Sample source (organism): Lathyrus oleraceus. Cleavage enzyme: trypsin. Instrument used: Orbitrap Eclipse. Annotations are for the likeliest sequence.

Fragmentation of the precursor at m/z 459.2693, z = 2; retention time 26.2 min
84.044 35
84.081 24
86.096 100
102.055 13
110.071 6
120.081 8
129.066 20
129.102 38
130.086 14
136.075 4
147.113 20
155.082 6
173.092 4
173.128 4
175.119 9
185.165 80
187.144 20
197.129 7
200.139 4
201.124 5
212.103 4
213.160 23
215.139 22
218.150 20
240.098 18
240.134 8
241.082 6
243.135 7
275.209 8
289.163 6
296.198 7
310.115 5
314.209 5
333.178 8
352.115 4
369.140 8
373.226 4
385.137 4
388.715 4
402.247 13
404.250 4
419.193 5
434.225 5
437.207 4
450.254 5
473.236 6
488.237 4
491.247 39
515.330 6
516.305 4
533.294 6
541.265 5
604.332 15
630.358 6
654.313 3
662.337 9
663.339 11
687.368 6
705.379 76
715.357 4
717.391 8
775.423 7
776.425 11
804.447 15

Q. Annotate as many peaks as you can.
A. {"147.11": "y1", "218.15": "y2", "333.18": "y3", "434.23": "y4", "491.25": "y5", "604.33": "y6", "705.38": "y7", "804.45": "y8", "213.16": "b2", "314.21": "b3", "129.10": "y1-H2O", "130.09": "y1-NH3", "200.14": "y2-H2O", "201.12": "y2-NH3", "473.24": "y5-H2O", "687.37": "y7-H2O", "296.20": "b3-H2O", "185.17": "a2", "187.14": "internal-TI-CO", "197.13": "internal-TI-H2O", "215.14": "internal-TI", "84.08": "imm(K-NH3)", "86.10": "imm(L/I)"}

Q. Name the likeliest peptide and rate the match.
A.
* IVTIGTDAK - 99%
Probably mixed in: EQEIVLEEEKK, 3+, precursor 458.58. Ions: y2 275.21, y3 404.25, y4 533.29, y5 662.34, y6 775.42